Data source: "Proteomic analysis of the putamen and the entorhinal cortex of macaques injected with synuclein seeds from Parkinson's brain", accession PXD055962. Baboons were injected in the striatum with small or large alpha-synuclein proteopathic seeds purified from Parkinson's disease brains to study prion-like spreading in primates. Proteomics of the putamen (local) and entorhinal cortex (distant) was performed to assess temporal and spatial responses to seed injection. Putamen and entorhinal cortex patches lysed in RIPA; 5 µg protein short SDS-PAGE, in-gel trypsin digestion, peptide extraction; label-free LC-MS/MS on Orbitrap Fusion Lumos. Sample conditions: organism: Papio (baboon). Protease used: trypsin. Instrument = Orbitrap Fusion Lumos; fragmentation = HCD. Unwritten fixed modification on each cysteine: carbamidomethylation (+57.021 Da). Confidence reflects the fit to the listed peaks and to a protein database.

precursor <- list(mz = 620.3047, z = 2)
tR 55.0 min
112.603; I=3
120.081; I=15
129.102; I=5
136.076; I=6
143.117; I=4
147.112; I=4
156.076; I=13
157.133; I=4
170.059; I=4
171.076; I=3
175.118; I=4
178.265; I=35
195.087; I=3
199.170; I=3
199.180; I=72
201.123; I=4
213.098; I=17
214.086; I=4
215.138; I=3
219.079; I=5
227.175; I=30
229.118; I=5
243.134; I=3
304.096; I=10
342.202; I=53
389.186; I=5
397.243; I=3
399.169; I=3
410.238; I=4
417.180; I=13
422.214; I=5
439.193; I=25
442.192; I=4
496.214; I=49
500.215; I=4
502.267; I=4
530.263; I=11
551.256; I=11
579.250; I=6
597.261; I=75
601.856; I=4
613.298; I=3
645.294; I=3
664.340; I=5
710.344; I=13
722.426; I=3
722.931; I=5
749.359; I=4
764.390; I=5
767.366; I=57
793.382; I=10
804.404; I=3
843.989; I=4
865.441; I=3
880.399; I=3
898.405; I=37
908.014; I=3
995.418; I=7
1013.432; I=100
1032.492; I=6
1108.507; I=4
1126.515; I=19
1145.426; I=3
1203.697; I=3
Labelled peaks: 156.08 is y1 | 213.10 is y2 | 439.19 is y4 | 496.21 is y5 | 597.26 is y6 | 710.34 is y7 | 767.37 is y8 | 898.41 is y9 | 1013.43 is y10 | 1126.52 is y11 | 227.18 is b2 | 342.20 is b3 | 530.26 is b5 | 195.09 is y2-H2O | 579.25 is y6-H2O | 749.36 is y8-H2O | 880.40 is y9-H2O | 995.42 is y10-H2O | 1108.51 is y11-H2O | 199.18 is a2 | 502.27 is a5 | 201.12 is internal LD-CO | 215.14 is internal IT | 229.12 is internal LD | 304.10 is internal DMG | 417.18 is internal LDMG
Hits: {"ILDMGITGPEGH": "very high, 99%"}
Mods: none | Molecular formula: C53H86N14O18S | Calculated monoisotopic mass: 1238.5965 Da | Cleavages seen: 10 of 11 | Order not fixed by the main ion series: P9-E10